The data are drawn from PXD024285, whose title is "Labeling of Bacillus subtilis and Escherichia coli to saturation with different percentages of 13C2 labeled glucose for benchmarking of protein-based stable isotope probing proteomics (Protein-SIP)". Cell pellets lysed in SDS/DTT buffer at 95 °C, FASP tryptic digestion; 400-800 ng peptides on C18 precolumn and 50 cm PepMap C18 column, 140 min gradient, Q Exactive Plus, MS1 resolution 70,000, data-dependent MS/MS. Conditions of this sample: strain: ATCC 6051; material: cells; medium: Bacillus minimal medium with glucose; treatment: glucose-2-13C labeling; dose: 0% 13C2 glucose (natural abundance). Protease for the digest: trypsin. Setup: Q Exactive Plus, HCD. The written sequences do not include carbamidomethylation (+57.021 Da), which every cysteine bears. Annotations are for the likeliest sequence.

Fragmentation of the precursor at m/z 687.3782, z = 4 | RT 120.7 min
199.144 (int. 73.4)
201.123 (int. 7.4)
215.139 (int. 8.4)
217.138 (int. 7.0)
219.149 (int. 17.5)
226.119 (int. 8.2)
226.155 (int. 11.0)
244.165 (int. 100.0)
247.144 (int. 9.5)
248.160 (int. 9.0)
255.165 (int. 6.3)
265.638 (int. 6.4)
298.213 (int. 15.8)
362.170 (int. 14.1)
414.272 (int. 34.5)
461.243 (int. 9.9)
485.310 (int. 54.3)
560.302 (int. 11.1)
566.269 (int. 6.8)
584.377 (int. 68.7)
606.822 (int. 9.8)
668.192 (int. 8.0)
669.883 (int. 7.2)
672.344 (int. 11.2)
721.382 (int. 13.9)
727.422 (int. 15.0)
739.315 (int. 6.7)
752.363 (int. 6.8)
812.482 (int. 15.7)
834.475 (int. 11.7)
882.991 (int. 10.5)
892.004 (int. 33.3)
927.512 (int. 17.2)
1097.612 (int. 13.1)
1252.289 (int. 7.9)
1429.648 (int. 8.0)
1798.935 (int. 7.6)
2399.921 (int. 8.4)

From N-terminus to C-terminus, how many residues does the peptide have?
The peptide is 26 residues long.

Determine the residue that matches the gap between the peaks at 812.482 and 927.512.
The interval measures 115.030 and matches aspartate (D), residue mass 115.027.

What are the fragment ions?
244.165: y2; 414.272: y4; 485.310: y5; 584.377: y6; 812.482: y8; 927.512: y9; 1097.612: y11; 727.422: y14^2+; 834.475: y16^2+; 892.004: y17^2+; 199.144: b2; 298.213: b3; 560.302: b5; 226.155: y2-18; 882.991: y17-18^2+; 201.123: int. SL; 215.139: int. TL; 219.149: int. VF-28; 247.144: int. VF; 362.170: int. VFD; 461.243: int. VVFD

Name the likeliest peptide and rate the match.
{"VVVFDFGSLDTLDKLGLDDIVAGLPK": "near certain"}